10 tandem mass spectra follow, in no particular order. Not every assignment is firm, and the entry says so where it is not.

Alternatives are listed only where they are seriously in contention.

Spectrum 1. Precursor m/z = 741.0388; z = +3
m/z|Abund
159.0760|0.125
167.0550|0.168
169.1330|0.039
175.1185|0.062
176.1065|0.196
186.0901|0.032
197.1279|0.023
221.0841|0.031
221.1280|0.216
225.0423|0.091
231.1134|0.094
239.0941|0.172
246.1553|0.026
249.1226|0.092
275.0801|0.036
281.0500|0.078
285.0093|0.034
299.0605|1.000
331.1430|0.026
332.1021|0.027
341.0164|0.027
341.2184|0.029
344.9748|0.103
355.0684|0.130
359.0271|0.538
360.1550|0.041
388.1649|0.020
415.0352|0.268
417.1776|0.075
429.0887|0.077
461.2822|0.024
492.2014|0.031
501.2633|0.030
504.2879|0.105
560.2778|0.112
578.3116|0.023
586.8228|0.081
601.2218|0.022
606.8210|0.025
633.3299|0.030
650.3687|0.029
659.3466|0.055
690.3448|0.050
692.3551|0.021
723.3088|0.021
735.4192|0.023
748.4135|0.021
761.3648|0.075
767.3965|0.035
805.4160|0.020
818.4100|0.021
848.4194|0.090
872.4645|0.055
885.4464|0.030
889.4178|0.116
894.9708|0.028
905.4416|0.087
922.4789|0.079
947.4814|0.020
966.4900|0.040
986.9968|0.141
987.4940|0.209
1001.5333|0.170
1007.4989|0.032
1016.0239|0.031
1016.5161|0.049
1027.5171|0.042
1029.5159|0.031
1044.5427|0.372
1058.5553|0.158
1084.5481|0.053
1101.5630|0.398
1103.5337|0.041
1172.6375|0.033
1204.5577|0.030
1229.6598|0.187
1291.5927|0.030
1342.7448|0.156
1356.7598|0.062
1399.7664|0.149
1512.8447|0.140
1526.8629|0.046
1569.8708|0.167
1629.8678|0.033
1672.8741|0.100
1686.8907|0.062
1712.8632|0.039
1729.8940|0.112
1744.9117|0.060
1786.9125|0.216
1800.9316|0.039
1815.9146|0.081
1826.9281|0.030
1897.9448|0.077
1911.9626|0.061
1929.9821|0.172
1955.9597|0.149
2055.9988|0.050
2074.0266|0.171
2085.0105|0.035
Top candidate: FTENC(cam)GIGIKPVSQEGTK(succ)R (favoured, 80%)
Fragment matches:
175.1185	y1
504.2879	y3
690.3448	y5
818.4100	y6
905.4416	y7
1101.5630	y9
1229.6598	y10
1342.7448	y11
1399.7664	y12
1512.8447	y13
1569.8708	y14
1729.8940	y15
922.4789	y16^2+
986.9968	y17^2+
2074.0266	y18
249.1226	b2
987.4940	y8-NH3
1084.5481	y9-NH3
606.8210	y10-NH3^2+
748.4135	y13-NH3^2+
1712.8632	y15-NH3
1826.9281	y16-NH3
1955.9597	y17-NH3
2055.9988	y18-H2O
231.1134	b2-H2O
360.1550	b3-H2O
1103.5337	b10-NH3
221.1280	a2
331.1430	C(cam)GI internal
332.1021	NC(cam)G internal
341.2184	GIGI internal
388.1649	C(cam)GIG internal

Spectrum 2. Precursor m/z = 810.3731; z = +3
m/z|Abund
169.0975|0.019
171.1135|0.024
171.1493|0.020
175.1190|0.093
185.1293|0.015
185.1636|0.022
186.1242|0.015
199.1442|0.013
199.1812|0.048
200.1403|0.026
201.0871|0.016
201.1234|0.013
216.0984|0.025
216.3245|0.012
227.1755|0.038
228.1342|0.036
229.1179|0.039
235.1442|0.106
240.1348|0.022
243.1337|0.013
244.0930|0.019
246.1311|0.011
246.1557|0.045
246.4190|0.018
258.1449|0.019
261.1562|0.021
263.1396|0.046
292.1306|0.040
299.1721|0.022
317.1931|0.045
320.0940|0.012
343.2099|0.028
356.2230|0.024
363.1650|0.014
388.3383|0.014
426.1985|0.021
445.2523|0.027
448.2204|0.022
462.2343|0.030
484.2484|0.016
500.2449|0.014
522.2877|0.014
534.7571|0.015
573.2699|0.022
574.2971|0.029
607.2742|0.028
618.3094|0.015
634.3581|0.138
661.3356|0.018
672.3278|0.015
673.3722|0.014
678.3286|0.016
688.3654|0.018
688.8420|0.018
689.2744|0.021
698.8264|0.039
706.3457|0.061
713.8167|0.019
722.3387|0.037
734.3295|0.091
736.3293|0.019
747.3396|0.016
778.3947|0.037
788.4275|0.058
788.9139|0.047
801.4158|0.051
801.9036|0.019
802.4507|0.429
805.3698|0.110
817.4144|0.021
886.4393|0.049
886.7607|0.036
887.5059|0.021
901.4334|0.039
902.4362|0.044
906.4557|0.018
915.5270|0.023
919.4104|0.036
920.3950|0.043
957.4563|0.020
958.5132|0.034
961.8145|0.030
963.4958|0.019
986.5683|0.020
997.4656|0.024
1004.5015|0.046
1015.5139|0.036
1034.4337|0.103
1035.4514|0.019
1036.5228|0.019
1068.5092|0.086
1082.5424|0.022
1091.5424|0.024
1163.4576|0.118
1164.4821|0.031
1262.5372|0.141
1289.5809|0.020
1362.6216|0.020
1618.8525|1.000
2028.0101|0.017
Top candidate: YVESQVYQAVVENN(deam)AC(cam)EQAAR (favoured, 75%); else YVESQVYQAVVEN(deam)NAC(cam)EQAAR (outside chance, 25%)
From protein: ATP synthase gamma chain (atpG, Q9HT19)
Fragment matches for the first candidate:
175.1190	y1
246.1557	y2
317.1931	y3
445.2523	y4
574.2971	y5
734.3295	y6
805.3698	y7
920.3950	y8
1034.4337	y9
1163.4576	y10
1262.5372	y11
263.1396	b2
607.2742	b5
706.3457	b6
997.4656	b8
1068.5092	b9
235.1442	a2
299.1721	QAV internal
363.1650	YQA internal
462.2343	VYQA internal

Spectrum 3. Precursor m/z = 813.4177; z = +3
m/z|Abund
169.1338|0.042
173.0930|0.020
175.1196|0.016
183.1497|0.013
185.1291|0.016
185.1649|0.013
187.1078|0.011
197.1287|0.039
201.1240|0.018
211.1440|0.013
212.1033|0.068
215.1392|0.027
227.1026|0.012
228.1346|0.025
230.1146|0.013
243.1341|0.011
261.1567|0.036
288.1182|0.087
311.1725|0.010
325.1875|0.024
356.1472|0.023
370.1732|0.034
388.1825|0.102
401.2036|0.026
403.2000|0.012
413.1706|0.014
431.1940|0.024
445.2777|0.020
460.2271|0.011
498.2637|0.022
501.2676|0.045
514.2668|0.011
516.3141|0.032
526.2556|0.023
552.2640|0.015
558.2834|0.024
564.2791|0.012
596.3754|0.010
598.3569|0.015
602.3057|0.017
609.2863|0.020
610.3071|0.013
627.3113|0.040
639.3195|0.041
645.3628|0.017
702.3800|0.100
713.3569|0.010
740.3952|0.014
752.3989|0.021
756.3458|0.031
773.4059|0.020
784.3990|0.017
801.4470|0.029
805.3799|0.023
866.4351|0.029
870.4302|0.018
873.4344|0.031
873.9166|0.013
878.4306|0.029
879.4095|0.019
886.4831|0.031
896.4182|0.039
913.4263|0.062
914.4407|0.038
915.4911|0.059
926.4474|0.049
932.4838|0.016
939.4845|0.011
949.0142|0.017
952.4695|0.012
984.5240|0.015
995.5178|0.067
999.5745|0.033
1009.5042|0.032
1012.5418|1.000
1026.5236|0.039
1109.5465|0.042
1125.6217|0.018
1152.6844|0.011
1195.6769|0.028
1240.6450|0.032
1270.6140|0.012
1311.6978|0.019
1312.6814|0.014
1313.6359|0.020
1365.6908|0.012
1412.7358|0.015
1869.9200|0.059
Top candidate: DTK(carb)LGPEEITADIPNVGEAALNK (favoured, 70%); else (carb)-DTKLGPEEITADIPNVGEAALNK (outside chance, 20%)
From protein: DNA-directed RNA polymerase subunit beta (rpoB, Q51561)
Fragment matches for the first candidate:
261.1567	y2
445.2777	y4
516.3141	y5
645.3628	y6
702.3800	y7
801.4470	y8
915.4911	y9
1012.5418	y10
1125.6217	y11
1240.6450	y12
1311.6978	y13
1412.7358	y14
388.1825	b3
501.2676	b4
558.2834	b5
913.4263	b8
1026.5236	b9
564.2791	b10^2+
1313.6359	b12
995.5178	y10-NH3
498.2637	y10-NH3^2+
932.4838	y18-NH3^2+
370.1732	b3-H2O
1109.5465	b10-H2O
173.0930	TA internal
183.1497	IP-CO internal
185.1291	AL internal
197.1287	IT-H2O internal
211.1440	IP internal
212.1033	PN internal
215.1392	IT internal
227.1026	PE internal
228.1346	LN internal
243.1341	EI internal
288.1182	TAD internal
311.1725	PNV internal
325.1875	IPN internal
356.1472	PEE internal
401.2036	ITAD internal
413.1706	GPEE internal

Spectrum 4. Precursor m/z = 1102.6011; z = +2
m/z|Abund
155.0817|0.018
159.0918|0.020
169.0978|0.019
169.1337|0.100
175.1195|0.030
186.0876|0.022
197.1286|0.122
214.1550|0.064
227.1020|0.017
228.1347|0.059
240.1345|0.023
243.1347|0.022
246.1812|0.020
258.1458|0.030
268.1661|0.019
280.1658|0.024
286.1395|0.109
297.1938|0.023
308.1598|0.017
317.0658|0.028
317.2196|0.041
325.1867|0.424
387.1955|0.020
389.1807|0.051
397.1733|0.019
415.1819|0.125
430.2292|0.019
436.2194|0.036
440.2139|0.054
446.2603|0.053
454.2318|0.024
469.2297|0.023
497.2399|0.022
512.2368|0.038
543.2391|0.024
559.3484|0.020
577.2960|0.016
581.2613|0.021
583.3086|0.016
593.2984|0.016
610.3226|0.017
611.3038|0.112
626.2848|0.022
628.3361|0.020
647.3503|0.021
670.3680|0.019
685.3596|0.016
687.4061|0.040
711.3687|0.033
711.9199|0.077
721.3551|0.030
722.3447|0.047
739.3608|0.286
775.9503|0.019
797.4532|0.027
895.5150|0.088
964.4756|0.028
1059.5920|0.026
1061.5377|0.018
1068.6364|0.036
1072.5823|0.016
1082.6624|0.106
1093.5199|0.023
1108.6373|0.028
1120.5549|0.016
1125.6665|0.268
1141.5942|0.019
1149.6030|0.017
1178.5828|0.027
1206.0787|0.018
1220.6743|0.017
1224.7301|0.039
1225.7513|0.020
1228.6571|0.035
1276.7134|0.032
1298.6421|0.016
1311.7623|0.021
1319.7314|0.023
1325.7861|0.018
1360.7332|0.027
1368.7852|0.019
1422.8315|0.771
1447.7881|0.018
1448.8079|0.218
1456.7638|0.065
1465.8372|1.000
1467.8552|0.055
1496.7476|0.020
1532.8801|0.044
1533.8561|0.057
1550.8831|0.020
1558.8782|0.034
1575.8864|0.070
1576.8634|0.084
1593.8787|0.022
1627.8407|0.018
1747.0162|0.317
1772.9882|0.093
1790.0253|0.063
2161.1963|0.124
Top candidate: DGIEPVQPGSVGPLK(carb)QIEAVK (probable, 85%)
From protein: Aconitate hydratase B (acnB, Q9I2V5)
Fragment matches:
246.1812	y2
317.2196	y3
446.2603	y4
559.3484	y5
687.4061	y6
1068.6364	y9
1125.6665	y10
1224.7301	y11
1311.7623	y12
1368.7852	y13
1465.8372	y14
1593.8787	y15
797.4532	y15^2+
1790.0253	y17
895.5150	y17^2+
286.1395	b3
415.1819	b4
512.2368	b5
611.3038	b6
739.3608	b7
1108.6373	y10-NH3
1448.8079	y14-NH3
1575.8864	y15-H2O
1576.8634	y15-NH3
1772.9882	y17-NH3
397.1733	b4-H2O
593.2984	b6-H2O
721.3551	b7-H2O
722.3447	b7-NH3
1061.5377	b11-H2O
1627.8407	b16-H2O
258.1458	a3
583.3086	a6
711.3687	a7
155.0817	PG internal
169.1337	PV-CO internal
197.1286	PV internal
227.1020	EP internal
228.1347	VQ internal
243.1347	IE internal
268.1661	GPL internal
325.1867	PVQ internal
454.2318	EPVQ internal

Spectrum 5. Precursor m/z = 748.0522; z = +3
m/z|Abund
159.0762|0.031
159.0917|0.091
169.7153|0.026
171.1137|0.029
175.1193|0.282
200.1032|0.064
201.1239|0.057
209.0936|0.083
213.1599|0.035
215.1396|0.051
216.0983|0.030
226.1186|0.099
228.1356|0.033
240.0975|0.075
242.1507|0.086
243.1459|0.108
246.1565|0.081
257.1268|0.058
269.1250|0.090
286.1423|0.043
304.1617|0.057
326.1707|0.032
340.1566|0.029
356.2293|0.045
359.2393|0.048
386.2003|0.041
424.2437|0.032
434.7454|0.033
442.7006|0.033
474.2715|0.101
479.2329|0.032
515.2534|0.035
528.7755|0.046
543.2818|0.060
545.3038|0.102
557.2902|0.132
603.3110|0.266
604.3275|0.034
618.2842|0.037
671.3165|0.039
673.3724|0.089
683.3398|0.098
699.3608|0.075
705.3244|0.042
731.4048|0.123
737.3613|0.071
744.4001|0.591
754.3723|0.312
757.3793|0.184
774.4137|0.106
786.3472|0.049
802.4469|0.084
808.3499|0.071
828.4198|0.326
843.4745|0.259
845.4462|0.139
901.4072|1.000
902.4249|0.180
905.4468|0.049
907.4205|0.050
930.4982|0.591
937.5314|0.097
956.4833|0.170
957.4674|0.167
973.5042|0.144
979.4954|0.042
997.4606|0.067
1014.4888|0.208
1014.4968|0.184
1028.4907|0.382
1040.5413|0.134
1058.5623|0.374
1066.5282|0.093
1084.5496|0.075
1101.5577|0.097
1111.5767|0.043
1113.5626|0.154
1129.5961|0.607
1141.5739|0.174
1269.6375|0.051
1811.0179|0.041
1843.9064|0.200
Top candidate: K(succ)PELDAM(ox)LVAQSVAQQLER (probable, 90%)
From protein: Small ribosomal subunit protein uS3 (rpsC, Q9HWE1)
Fragment matches:
175.1193	y1
304.1617	y2
545.3038	y4
673.3724	y5
744.4001	y6
843.4745	y7
930.4982	y8
1058.5623	y9
1129.5961	y10
326.1707	b2
754.3723	b6
901.4072	b7
1014.4888	b8
1113.5626	b9
1040.5413	y9-H2O
1111.5767	y10-H2O
997.4606	b8-NH3
201.1239	a1
171.1137	VA internal
200.1032	AQ internal
213.1599	LV internal
216.0983	QS internal
242.1507	QL internal
257.1268	QQ internal

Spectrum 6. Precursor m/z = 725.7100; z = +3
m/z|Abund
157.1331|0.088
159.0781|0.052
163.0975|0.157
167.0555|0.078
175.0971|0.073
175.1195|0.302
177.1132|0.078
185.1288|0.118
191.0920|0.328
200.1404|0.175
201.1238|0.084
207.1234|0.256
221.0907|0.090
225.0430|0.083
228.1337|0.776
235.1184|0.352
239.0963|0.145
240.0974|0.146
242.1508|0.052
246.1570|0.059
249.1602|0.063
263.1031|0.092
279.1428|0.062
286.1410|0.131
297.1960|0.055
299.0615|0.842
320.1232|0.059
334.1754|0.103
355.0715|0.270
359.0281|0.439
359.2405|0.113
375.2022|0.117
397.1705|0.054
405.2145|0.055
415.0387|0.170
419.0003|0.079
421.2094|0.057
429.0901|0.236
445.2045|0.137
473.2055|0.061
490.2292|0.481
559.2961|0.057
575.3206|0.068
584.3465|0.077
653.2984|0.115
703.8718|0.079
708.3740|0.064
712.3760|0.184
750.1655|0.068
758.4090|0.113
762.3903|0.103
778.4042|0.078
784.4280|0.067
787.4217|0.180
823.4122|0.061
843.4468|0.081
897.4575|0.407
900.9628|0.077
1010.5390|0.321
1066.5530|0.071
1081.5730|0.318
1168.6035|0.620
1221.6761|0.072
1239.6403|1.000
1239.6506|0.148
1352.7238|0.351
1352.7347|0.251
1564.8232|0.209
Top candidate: (cam)-LGFDLGYIASALNAHTDIAR (favoured, 70%)
Fragment matches:
175.1195	y1
246.1570	y2
359.2405	y3
575.3206	y5
712.3760	y6
897.4575	y8
1010.5390	y9
1081.5730	y10
1168.6035	y11
1239.6403	y12
1352.7238	y13
758.4090	y14^2+
843.4468	y16^2+
900.9628	y17^2+
228.1337	b2
375.2022	b3
490.2292	b4
823.4122	b7
778.4042	y15-NH3^2+
200.1404	a2
157.1331	IA-CO internal
159.0781	AS internal
185.1288	IA internal
221.0907	GY internal
263.1031	FD internal
286.1410	DLG internal
320.1232	GFD internal
334.1754	LGY internal
405.2145	GYIA internal

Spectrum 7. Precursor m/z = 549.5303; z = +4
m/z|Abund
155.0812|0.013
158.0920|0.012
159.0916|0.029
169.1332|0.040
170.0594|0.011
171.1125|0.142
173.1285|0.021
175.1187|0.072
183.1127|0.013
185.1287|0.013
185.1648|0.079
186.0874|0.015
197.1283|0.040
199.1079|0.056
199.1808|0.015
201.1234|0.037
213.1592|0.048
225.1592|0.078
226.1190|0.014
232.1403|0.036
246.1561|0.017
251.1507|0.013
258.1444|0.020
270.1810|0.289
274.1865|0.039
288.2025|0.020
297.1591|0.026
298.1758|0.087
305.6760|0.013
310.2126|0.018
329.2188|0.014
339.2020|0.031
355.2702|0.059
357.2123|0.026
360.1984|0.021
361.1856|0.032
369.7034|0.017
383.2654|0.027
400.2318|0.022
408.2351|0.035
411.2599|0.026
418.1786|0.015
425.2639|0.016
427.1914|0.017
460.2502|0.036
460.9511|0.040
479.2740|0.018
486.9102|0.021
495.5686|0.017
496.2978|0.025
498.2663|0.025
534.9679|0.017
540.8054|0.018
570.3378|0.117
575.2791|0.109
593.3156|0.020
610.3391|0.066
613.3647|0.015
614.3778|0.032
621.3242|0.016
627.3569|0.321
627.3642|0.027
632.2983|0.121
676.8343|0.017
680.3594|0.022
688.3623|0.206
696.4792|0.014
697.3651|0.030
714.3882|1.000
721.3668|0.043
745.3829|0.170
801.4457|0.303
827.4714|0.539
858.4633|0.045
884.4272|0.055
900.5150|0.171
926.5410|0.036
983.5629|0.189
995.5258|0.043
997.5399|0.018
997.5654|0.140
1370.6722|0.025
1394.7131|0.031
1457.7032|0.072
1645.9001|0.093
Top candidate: (carb)-RPKANQSEVM(ox)HIIGDVEGR (favoured, 70%); else RPK(carb)ANQSEVM(ox)HIIGDVEGR (outside chance, 15%)
From protein: Ribose-phosphate pyrophosphokinase (prs, Q9HVC5)
Fragment matches for the first candidate:
175.1187	y1
232.1403	y2
361.1856	y3
460.2502	y4
575.2791	y5
632.2983	y6
745.3829	y7
858.4633	y8
995.5258	y9
498.2663	y9^2+
621.3242	y11^2+
1370.6722	y12
1457.7032	y13
425.2639	b3
496.2978	b4
610.3391	b5
305.6760	b5^2+
369.7034	b6^2+
158.0920	y1-NH3
676.8343	y12-H2O^2+
408.2351	b3-NH3
479.2740	b4-NH3
593.3156	b5-NH3
297.1591	b5-NH3^2+
721.3668	b6-NH3

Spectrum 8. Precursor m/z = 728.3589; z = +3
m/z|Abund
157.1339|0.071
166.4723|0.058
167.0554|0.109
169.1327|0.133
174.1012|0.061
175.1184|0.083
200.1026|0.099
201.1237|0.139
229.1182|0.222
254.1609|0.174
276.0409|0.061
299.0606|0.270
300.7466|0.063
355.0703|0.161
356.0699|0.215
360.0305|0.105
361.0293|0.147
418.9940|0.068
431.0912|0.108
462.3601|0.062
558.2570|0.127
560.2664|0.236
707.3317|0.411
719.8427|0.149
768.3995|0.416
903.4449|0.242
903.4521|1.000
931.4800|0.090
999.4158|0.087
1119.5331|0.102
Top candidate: RPN(deam)GQTLPAGASEPVFGPC(cam)AR (probable, 85%)
Fragment matches:
175.1184	y1
560.2664	y5
707.3317	y6
903.4521	y8
1119.5331	y10
254.1609	b2
768.3995	b7
200.1026	AGA internal

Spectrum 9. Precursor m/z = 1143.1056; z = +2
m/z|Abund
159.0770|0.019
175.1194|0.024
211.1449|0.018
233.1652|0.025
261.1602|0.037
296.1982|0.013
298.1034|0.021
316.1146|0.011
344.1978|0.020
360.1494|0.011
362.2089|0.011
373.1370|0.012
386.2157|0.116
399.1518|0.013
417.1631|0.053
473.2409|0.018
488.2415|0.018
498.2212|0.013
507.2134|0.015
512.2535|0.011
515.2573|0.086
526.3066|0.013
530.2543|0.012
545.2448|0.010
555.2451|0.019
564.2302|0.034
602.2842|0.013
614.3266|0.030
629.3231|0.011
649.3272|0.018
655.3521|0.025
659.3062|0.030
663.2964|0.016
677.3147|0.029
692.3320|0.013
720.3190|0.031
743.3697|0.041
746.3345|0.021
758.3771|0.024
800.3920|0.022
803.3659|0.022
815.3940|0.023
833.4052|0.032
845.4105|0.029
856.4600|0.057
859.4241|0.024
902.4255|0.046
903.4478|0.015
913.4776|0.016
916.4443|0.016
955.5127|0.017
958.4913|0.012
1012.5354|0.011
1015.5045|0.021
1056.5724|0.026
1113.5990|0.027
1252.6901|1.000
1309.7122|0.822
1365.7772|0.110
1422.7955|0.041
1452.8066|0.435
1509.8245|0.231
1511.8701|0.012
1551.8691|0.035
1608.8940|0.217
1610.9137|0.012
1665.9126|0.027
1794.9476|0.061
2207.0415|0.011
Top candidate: IFTEE(cam)GVSIPVTVIEVEPNR (favoured, 70%)
Fragment matches:
175.1194	y1
386.2157	y3
515.2573	y4
614.3266	y5
743.3697	y6
856.4600	y7
1056.5724	y9
1252.6901	y11
1365.7772	y12
1452.8066	y13
1551.8691	y14
1608.8940	y15
1794.9476	y16
261.1602	b2
362.2089	b3
677.3147	b5
833.4052	b7
344.1978	b3-H2O
473.2409	b4-H2O
659.3062	b5-H2O
815.3940	b7-H2O
902.4255	b8-H2O
1015.5045	b9-H2O
233.1652	a2
211.1449	IP internal
298.1034	EE(cam)-H2O internal
316.1146	EE(cam) internal
373.1370	EE(cam)G internal
399.1518	TEE(cam)-H2O internal
417.1631	TEE(cam) internal
564.2302	FTEE(cam) internal

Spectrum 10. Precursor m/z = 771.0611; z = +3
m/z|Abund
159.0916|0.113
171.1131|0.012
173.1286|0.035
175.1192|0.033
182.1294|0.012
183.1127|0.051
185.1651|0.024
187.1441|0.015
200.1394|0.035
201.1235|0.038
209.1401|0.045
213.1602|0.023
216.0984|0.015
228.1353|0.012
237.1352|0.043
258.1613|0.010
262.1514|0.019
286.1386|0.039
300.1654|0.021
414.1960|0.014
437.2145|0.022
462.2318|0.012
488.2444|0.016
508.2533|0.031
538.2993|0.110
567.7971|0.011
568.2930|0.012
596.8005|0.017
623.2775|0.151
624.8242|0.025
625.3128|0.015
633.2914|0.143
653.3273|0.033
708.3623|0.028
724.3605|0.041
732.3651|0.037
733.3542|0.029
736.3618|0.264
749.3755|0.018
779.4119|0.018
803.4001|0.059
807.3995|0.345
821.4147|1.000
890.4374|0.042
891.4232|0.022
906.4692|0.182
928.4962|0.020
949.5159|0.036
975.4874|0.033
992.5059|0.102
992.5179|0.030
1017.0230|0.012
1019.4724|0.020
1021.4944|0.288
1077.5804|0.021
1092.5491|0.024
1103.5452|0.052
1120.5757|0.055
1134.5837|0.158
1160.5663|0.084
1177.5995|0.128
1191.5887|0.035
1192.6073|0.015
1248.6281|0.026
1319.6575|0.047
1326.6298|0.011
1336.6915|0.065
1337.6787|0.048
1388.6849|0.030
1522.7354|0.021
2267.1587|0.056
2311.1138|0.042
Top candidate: no peptide assigned

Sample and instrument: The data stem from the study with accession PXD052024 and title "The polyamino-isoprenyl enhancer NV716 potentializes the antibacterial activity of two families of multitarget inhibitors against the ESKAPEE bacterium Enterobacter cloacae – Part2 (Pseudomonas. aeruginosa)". In terms of species, the sample is from Pseudomonas aeruginosa BWHPSA046. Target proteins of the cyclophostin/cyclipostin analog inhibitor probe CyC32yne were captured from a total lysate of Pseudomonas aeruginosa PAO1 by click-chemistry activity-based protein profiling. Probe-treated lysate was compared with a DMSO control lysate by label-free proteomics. Peptides were produced with trypsin as the protease. Spectra were acquired on Q Exactive Plus. Peaks come from MaxQuant's processed lists, in which most multiply charged fragments are given as 1+.